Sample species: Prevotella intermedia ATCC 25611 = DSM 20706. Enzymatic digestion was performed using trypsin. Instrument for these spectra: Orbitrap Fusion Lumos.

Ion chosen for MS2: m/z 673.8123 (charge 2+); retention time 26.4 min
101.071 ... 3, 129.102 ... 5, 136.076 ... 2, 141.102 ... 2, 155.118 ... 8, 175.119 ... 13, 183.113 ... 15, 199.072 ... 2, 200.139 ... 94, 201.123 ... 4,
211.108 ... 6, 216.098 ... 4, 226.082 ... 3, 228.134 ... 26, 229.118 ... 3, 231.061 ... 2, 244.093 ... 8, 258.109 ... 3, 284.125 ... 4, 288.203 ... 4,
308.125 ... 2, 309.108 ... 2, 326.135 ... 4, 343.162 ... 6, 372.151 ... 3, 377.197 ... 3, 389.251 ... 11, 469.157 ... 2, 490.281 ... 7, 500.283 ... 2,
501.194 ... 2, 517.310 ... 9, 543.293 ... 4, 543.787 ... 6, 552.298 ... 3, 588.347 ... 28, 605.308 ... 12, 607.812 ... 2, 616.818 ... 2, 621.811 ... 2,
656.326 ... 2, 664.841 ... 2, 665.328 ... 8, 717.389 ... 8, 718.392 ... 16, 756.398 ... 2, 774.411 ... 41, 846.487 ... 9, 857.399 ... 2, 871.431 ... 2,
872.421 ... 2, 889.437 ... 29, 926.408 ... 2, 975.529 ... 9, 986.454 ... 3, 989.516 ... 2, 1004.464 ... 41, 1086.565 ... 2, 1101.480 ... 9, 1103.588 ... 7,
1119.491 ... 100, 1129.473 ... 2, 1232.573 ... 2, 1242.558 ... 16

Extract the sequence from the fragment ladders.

With a charge of 2+, the precursor at m/z 673.8123 amounts to 1345.610 Da as a neutral molecule.

y ions: C-terminus first, starting mass water plus a proton (19.018):
y1 175.119: +156.101 = R
y2 288.203: +113.084 = L/I
y3 389.251: +101.048 = T
y4 517.310: +128.059 = Q
y5 588.347: +71.037 = A
y6 717.389: +129.042 = E
y7 774.411: +57.022 = G
y8 889.437: +115.026 = D
y9 1004.464: +115.027 = D
y10 1119.491: +115.027 = D
y11 1232.573: +113.082 = L/I
What remains between the final y ion and the whole peptide (MH+)? 114.04 = N

With a proton (1.007) as the starting point, the b ladder from the N-terminus reads:
b2 228.134: +227.127 = a gap that may be A + R, or L/I + N, or Q + V (this step gives no order)
b3 343.162: +115.028 = D

The matched peptide reads NLDDDGEAQTLR and has a calculated mass of 1345.611 Da. Caveat: nothing in these steps tells L from I.

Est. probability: 99%
Peaks accounted for:
175.119 → y_1
288.203 → y_2
389.251 → y_3
517.310 → y_4
588.347 → y_5
717.389 → y_6
774.411 → y_7
889.437 → y_8
1004.464 → y_9
1119.491 → y_10
1232.573 → y_11
228.134 → b_2
343.162 → b_3
500.283 → y_4-NH3
756.398 → y_7-H2O
871.431 → y_8-H2O
986.454 → y_9-H2O
1101.480 → y_10-H2O
211.108 → b_2-NH3
326.135 → b_3-NH3
200.139 → a_2
201.123 → internal LD-CO
229.118 → internal LD
231.061 → internal DD
258.109 → internal GEA
101.071 → Q immonium